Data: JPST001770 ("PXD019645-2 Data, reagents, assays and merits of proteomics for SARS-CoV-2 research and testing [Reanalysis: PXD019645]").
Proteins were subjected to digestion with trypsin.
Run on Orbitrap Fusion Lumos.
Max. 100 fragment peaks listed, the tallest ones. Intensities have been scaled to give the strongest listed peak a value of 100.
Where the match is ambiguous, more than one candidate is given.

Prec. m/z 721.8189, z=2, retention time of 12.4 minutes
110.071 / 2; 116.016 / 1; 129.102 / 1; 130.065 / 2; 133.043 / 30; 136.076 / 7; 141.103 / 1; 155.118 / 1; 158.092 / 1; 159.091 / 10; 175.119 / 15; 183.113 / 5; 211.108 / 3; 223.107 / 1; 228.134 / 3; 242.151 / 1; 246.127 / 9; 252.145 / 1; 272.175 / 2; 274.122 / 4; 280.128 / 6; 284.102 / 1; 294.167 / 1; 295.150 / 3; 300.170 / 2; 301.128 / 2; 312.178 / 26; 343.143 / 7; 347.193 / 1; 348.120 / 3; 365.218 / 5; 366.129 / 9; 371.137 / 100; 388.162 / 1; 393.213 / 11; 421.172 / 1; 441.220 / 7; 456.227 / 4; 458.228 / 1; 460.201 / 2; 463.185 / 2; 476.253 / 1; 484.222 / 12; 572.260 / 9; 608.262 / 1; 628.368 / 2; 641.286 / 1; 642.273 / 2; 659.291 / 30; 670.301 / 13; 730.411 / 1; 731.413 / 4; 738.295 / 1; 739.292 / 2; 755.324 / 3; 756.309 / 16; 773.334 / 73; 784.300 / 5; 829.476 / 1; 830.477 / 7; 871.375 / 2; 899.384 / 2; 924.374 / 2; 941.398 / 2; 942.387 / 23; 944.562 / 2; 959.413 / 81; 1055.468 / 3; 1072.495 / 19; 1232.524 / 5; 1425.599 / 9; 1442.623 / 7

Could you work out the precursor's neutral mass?
The calculation (m/z − 1.00728) × 2 returns 1441.623 Da.

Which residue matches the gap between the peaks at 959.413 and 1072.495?
That is a gap of 113.082, so it matches leucine or isoleucine (L/I) (residue mass 113.084).

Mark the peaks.
371.137	b_3
959.413	y_7
773.334	y_6
133.043	imm(C(cam))
659.291	y_5
312.178	y_2
942.387	y_7-NH3
1072.495	y_8
756.309	y_6-NH3
175.119	y_1
670.301	b_5
484.222	b_4
159.091	imm(W)
246.127	int. C(cam)L-CO
572.260	y_4
1442.623	p
441.220	y_3
343.143	a_3
1232.524	y_9
183.113	a_2
274.122	int. C(cam)L
456.227	a_4
211.108	b_2
295.150	y_2-NH3
1055.468	y_8-NH3
348.120	int. SME
755.324	y_6-H2O
300.170	int. LW
871.375	b_7
941.398	y_7-H2O
272.175	int. LW-CO
110.071	imm(H)
301.128	int. WN
460.201	int. C(cam)LW
641.286	y_5-H2O
388.162	int. WNS
294.167	y_2-H2O
158.092	y_1-NH3

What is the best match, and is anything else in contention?
(pyro)-QVC(cam)LWNSMEHR [99%]

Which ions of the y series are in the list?
y1, y2, y3, y4, y5, y6, y7, y8 and y9.